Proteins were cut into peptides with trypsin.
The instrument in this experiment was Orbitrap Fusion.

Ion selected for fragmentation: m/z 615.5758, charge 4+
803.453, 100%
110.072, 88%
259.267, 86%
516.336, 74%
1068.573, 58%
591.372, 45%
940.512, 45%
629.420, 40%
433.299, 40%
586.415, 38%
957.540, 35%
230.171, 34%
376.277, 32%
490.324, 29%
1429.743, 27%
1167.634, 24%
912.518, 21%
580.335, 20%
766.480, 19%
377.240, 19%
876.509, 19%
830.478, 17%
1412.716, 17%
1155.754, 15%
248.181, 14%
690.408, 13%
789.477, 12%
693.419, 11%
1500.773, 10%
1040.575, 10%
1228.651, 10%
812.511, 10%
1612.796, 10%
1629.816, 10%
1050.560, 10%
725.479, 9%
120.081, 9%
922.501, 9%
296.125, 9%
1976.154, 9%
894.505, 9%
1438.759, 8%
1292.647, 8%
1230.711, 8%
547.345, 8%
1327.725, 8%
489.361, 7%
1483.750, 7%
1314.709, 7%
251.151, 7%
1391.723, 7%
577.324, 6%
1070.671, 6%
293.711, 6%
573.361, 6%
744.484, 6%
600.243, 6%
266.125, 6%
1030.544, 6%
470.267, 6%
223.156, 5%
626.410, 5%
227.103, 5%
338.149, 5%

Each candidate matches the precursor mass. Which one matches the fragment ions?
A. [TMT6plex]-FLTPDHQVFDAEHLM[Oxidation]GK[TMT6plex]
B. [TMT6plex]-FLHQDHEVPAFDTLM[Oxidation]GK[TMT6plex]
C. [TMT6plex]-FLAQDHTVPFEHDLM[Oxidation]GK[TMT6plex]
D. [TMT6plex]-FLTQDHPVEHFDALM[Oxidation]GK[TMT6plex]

A, namely [TMT6plex]-FLTPDHQVFDAEHLM[Oxidation]GK[TMT6plex].

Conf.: 99%
Assignments: immonium H at 110.072; immonium F at 120.081; int(HL-CO) at 223.156; cleaved tag at 230.171; int(HL) at 251.151; int(HQ) at 266.125; int(AEH) at 338.149; y1 at 376.277; b1 at 377.240; y2 at 433.299; b2 at 490.324; y3-CH4SO at 516.336; b3-H2O at 573.361; y3 at 580.335; b3 at 591.372; y4-CH4SO at 629.420; y4 at 693.419; y5-CH4SO at 766.480; b5 at 803.453; y5 at 830.478; a6 at 912.518; b6-H2O at 922.501; b6 at 940.512; a7 at 1040.575; b7-H2O at 1050.560; b7 at 1068.573; b8 at 1167.634; y9-CH4SO at 1228.651; y9 at 1292.647; b9 at 1314.709; y10-CH4SO at 1327.725; y10 at 1391.723; b10-NH3 at 1412.716; b10 at 1429.743; b11-NH3 at 1483.750; b11 at 1500.773; b12-NH3 at 1612.796; b12 at 1629.816